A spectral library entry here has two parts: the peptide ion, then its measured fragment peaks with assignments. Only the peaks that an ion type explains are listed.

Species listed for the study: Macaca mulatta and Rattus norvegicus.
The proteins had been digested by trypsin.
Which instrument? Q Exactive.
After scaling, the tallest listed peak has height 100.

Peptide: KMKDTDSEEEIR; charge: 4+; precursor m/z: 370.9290
130.086	9	b3+++
158.092	23	y1-NH3
175.118	99	y1
189.086	10	DT-CO internal
199.070	11	DT-H2O internal
217.081	17	DT internal
260.141	9	b2
271.175	10	y2-NH3
288.202	100	y2
394.681	7	b7-H2O++
399.233	30	y3-H2O
417.244	57	y3
528.274	13	y4-H2O
546.287	10	y4
604.310	8	b5
719.335	12	b6
Match confidence: 0.99

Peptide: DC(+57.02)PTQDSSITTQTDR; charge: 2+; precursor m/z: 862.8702
171.113	10	PT-CO internal
175.119	38	y1
199.107	28	PT internal
248.069	7	a2
276.063	42	b2
309.154	31	PTQ-H2O internal
327.166	28	PTQ internal
345.141	8	TQD internal
391.192	11	y3
442.191	42	PTQD internal
456.154	9	b4-H2O
519.250	13	y4
529.221	10	PTQDS internal
620.298	37	y5
716.338	8	y13-H2O++
716.824	8	y13-NH3++
721.345	83	y6
725.344	37	y13++
834.425	25	y7
921.464	47	y8
1008.494	67	y9
1123.516	100	y10
1251.578	49	y11
1352.627	40	y12
1449.676	75	y13
Match confidence: 0.99